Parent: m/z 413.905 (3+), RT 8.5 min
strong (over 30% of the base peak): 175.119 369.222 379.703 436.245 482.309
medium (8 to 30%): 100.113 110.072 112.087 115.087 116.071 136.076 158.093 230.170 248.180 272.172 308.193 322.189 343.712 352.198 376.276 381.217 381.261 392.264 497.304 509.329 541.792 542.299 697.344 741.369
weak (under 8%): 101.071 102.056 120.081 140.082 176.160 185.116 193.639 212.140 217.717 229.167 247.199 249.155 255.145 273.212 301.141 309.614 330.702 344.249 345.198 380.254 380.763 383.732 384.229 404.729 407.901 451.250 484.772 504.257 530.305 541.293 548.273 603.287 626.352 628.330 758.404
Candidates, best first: {"(+229.16)-RQEDLPPR": "very high, 99%"}
Modified residues: a TMT 6/10/11-plex tag on the N-terminus; Calculated monoisotopic mass: 1238.6934 Da; Matched intensity: 56%; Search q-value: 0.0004; Precursor neutral mass: 1238.693 Da; Order not shown by the fragments: Q2-E3
Peaks accounted for: 101.071 is Imm-Q | 102.056 is Imm-E | 112.087 is Imm-R-NH3 | 158.093 is y_1-NH3 | 175.119 is y_1 | 185.116 is y_3++ | 193.639 is b_1++ | 230.170 is cleaved tag | 249.155 is b_2-NH3++ | 255.145 is y_2-NH3 | 272.172 is y_2 | 322.189 is b_3++ | 352.198 is y_3-NH3 | 369.222 is y_3 | 379.703 is b_4++ | 407.901 is p-H2O+++ | 436.245 is b_5++ | 482.309 is y_4 | 484.772 is b_6++ | 497.304 is b_2-NH3 | 626.352 is b_3-NH3 | 741.369 is b_4-NH3 | 758.404 is b_4

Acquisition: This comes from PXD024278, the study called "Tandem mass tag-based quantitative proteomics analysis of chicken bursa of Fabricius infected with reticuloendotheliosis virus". Source species: Gallus gallus. Experimental condition: strain: specific-pathogen-free chicken; material: bursa of Fabricius; fraction: 5. Cleavage enzyme: trypsin. Acquisition: HCD on Q Exactive Plus.